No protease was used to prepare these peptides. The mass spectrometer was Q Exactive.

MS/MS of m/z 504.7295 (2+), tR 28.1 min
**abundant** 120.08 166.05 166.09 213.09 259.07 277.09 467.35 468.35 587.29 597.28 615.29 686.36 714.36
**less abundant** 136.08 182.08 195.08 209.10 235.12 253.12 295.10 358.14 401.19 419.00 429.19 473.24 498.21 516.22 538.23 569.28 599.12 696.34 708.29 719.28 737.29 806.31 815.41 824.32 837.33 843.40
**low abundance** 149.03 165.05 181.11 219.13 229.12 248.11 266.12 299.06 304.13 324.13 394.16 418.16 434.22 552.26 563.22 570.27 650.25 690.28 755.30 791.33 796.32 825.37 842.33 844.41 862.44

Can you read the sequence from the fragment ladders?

Precursor neutral mass is 1007.444 Da (m/z 504.7295, charge state 2+).

Start at 19.018 (water plus a proton) and follow the y series from the C-terminus:
y1 166.05: +147.03 = M(+15.99)
y2 295.10: +129.05 = E
y3 394.16: +99.06 = V
Subtracting the last y ion from MH+: 614.29 = a stretch that the mass alone does not identify

b ladder, read from the N-terminal end, beginning with a proton (1.007):
b2 209.10: +208.09 = possibly A + H (order not shown)
b3 266.12: +57.02 = G
b4 429.19: +163.07 = Y
b5 516.22: +87.03 = S
b6 615.29: +99.07 = V
b7 714.36: +99.07 = V
b8 843.40: +129.04 = E
MH+ less water exceeds the last b ion by 147.04, corresponding to M(+15.99)

These steps get as far as [208.09]GYSVVEM[+15.9949], leaving the gaps open.

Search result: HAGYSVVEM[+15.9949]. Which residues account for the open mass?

208.09: HA, 208.096 by calculation
Whole peptide: calculated 1007.438 Da, measured 1007.444.

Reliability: high, 99%
Fragment matches: imm. Y at 136.08, y1 at 166.05, a2 at 181.11, b2 at 209.10, int. VE at 229.12, b3-H2O at 248.11, b3 at 266.12, y2-H2O at 277.09, y2 at 295.10, y3 at 394.16, a4 at 401.19, b4 at 429.19, b5-H2O at 498.21, b5 at 516.22, a6 at 587.29, b6-H2O at 597.28, b6 at 615.29, a7 at 686.36, b7-H2O at 696.34, b7 at 714.36, b8 at 843.40